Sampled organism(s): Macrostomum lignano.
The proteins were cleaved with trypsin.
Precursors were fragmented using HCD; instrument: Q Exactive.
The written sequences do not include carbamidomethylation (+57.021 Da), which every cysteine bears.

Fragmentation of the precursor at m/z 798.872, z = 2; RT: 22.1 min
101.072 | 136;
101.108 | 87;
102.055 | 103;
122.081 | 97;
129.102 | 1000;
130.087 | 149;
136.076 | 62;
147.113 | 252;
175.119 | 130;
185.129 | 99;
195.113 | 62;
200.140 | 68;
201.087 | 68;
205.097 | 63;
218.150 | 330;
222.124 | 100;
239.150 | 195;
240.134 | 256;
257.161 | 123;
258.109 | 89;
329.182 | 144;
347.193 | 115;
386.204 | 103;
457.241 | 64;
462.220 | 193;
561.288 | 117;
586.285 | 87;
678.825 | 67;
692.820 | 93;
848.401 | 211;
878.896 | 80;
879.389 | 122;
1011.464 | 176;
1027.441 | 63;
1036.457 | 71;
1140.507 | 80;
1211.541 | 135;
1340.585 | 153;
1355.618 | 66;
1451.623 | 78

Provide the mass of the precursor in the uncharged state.
Take the m/z, subtract 1.00728, multiply what remains by 2, and you get 1595.729 Da.

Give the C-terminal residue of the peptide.
Lysine, i.e. K.

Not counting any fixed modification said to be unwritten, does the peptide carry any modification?
No, none.

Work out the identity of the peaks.
| m/z | ion |
|---|---|
| 147.11 | y1+ |
| 218.15 | y2+ |
| 347.19 | y3+ |
| 462.22 | y4+ |
| 561.29 | y5+ |
| 848.40 | y8+ |
| 1011.46 | y9+ |
| 1140.51 | y10+ |
| 1211.54 | y11+ |
| 1340.59 | y12+ |
| 257.16 | b2+ |
| 386.20 | b3+ |
| 457.24 | b4+ |
| 586.29 | b5+ |
| 1036.46 | b9+ |
| 129.10 | y1-H2O+ |
| 130.09 | y1-NH3+ |
| 200.14 | y2-H2O+ |
| 329.18 | y3-H2O+ |
| 1451.62 | y13-NH3+ |
| 239.15 | b2-H2O+ |
| 240.13 | b2-NH3+ |
| 101.11 | a1+ |
| 201.09 | internal EA |
| 258.11 | internal QE |
| 101.07 | imm Q |
| 102.06 | imm E |
| 136.08 | imm Y |

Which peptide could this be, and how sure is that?
KQEAEYGTEVDEAK (confident, 99%)

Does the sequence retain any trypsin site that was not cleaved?
Missed after K1; count 1.

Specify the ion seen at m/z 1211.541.
Assignment for m/z 1211.541: y11+, i.e. the last 11 residues (AEYGTEVDEAK), charge 1+.

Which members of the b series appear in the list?
b2, b3, b4, b5 and b9.

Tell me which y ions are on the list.
y1, y2, y3, y4, y5, y8, y9, y10, y11 and y12.